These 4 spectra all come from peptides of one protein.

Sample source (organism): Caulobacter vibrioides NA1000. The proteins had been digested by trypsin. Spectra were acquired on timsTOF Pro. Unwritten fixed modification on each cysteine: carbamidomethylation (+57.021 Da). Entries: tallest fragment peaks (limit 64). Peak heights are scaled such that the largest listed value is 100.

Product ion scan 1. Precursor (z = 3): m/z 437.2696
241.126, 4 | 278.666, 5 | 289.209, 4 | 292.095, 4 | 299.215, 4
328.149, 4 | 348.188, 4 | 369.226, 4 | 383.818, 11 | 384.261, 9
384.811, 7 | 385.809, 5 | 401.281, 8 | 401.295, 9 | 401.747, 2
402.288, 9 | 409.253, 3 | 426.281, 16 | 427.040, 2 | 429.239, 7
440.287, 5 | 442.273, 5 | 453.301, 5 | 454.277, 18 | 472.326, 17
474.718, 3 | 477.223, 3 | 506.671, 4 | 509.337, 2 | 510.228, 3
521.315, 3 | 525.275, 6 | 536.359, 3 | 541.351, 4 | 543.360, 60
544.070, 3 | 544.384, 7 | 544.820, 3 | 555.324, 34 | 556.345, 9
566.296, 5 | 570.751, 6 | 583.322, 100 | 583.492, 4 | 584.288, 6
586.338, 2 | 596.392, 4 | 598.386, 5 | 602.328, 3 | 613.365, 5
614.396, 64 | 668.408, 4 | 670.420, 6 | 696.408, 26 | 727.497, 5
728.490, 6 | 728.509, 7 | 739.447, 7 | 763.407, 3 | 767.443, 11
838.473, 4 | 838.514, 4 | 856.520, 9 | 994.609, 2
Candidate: RTPVEIAAALIR, probability 0.99
Identified fragments: 583.322: b5, 614.396: y6, 543.360: y5, 555.324: a5, 696.408: b6, 454.277: b4, 472.326: y4, 426.281: a4, 767.443: b7, 856.520: y8, 384.261: y3-NH3, 401.281: y3, 739.447: a7, 566.296: b5-NH3, 727.497: y7, 241.126: b2-NH3, 838.473: b8, 838.514: y8-H2O, 668.408: a6

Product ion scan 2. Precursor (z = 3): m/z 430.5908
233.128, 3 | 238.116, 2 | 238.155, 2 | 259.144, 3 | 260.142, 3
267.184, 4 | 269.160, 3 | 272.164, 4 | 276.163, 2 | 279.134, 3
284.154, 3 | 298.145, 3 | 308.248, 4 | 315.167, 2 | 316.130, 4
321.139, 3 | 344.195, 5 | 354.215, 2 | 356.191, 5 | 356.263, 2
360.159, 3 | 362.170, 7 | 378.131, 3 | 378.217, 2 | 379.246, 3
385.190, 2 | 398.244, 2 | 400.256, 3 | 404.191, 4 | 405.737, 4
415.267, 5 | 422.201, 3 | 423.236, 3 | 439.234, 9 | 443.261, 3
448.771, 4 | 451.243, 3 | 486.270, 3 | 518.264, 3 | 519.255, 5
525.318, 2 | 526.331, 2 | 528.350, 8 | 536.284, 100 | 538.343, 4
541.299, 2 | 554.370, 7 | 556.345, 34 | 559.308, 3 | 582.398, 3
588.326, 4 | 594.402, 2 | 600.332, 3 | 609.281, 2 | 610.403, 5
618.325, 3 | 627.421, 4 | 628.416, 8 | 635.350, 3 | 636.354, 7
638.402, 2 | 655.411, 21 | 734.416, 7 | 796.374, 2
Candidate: KGVSALVVPYTR, probability 0.99
Identified fragments: 536.284: y4, 556.345: b6, 655.411: b7, 439.234: y3, 528.350: a6, 362.170: internal-PYT, 734.416: y6, 415.267: a5, 519.255: y4-NH3, 627.421: a7, 538.343: b6-H2O, 267.184: b3-H2O, 422.201: y3-NH3, 443.261: b5, 518.264: y4-H2O, 618.325: y5-NH3, 635.350: y5, 259.144: y2-NH3, 276.163: y2, 315.167: internal-GVSA, 354.215: b4-H2O

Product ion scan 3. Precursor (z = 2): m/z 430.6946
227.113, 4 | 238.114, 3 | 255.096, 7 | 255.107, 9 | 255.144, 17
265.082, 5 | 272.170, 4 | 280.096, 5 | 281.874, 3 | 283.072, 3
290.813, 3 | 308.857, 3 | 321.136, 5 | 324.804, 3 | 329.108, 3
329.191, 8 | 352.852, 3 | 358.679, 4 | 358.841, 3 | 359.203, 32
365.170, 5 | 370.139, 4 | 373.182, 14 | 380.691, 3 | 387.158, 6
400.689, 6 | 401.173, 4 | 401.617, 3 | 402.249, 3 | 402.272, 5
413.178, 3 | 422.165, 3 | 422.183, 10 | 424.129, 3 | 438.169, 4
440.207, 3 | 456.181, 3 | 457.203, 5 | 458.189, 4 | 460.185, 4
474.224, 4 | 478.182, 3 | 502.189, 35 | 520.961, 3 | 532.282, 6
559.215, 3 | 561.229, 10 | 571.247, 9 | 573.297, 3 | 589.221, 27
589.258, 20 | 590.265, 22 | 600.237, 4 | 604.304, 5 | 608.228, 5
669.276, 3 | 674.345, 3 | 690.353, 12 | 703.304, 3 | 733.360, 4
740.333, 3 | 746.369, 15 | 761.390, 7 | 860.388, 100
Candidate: DRDDSPR, probability 0.99
Identified fragments: 860.388: p, 502.189: b4, 359.203: y3, 589.221: b5, 589.258: y5, 255.144: y2-NH3, 373.182: y6^2, 422.183: p-NH3^2, 571.247: y5-H2O, 255.107: b2-NH3, 387.158: b3, 457.203: y4-NH3, 474.224: y4, 370.139: b3-NH3, 272.170: y2

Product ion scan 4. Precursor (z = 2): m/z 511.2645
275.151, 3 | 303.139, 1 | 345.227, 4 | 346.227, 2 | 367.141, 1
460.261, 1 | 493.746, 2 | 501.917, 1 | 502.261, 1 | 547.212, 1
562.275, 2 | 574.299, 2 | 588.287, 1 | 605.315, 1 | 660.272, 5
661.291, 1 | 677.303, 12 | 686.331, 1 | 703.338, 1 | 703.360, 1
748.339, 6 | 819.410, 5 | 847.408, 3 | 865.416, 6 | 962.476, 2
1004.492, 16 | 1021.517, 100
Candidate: RYQNDAVR, probability 0.99
Identified fragments: 1021.517: p, 677.303: b5, 748.339: b6, 865.416: y7, 660.272: b5-NH3, 819.410: a7, 345.227: y3, 847.408: b7, 574.299: y5, 562.275: b4, 502.261: p-H2O^2

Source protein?
DEAD-box RNA helicase-like protein (CCNA_01546, A0A0H3C896).

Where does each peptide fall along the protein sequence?
RYQNDAVR (198-205), KGVSALVVPYTR (340-351), RTPVEIAAALIR (410-421), DRDDSPR (579-585).

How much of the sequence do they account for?
Of 741 residues, they cover 39 (5%).